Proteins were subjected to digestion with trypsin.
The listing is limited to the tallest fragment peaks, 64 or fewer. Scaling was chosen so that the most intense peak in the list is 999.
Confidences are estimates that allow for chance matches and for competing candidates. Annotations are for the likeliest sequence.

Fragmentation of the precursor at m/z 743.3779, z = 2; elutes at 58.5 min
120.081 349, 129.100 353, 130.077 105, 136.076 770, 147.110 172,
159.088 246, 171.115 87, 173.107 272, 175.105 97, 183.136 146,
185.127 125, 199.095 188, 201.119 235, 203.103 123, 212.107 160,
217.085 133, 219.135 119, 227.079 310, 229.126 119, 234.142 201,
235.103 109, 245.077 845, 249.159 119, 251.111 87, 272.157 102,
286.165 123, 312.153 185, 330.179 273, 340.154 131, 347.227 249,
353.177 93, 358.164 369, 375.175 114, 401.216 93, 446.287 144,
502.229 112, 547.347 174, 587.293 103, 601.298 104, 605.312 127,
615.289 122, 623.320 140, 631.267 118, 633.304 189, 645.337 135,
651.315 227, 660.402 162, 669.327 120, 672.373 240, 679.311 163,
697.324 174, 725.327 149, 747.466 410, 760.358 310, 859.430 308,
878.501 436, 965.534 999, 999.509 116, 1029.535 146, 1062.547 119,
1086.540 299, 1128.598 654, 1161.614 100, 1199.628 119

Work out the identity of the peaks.
147.110: y1 +K
234.142: y2 +S
347.227: y3 +L
547.347: y5 +TV
747.466: y7 +SL
878.501: y8 +M
965.534: y9 +S
1128.598: y10 +Y
245.077: b2 +ED
358.164: b3 +I
340.154: b3-18
217.085: a2
136.076: imm Y

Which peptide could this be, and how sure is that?
EDIYSMSLTVLSK
Confidence: 0.99
Other possibilities: none

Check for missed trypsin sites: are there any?
No, none.

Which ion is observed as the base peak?
At m/z 965.534 the ion is y9, which denotes the last 9 residues (SMSLTVLSK), charge 1+.